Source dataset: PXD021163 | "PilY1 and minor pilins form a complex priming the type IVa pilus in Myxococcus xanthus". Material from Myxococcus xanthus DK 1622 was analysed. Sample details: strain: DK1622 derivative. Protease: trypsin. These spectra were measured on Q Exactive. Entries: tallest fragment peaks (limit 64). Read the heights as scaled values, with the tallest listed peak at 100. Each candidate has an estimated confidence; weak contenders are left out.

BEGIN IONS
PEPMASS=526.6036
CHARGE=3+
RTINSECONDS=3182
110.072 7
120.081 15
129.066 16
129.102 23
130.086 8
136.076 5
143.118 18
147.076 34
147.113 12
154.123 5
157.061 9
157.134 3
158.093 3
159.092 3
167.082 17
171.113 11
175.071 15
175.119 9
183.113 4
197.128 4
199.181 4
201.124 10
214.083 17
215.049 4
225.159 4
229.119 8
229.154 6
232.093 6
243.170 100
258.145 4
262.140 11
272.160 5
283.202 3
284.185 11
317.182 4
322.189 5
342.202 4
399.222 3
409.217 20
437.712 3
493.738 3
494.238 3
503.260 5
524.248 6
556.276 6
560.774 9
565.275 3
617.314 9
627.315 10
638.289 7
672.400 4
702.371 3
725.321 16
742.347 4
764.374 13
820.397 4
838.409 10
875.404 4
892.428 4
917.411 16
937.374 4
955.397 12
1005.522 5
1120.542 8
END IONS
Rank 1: SSGLLDLQHAFFDK
How sure: high
Mods: none | Calculated monoisotopic mass: 1576.7886 Da | Mass error: +0.3 ppm | Bonds covered: 11 of 13 | Residues the ladder does not order: none
Interpreted peaks: 110.072 = Imm-H | 120.081 = Imm-F | 129.102 = y1-H2O | 130.086 = y1-NH3 | 147.076 = a2 | 147.113 = y1 | 157.061 = b2-H2O | 175.071 = b2 | 214.083 = b3-H2O | 232.093 = b3 | 258.145 = internal SGL | 262.140 = y2 | 342.202 = internal LLD | 399.222 = internal GLLD | 437.712 = y7-H2O 2+ | 494.238 = internal DLQH | 503.260 = y8 2+ | 556.276 = y4 | 560.774 = y9 2+ | 617.314 = y10 2+ | 627.315 = y5 | 702.371 = y12 2+ | 764.374 = y6 | 875.404 = y7-NH3 | 892.428 = y7 | 1005.522 = y8 | 1120.542 = y9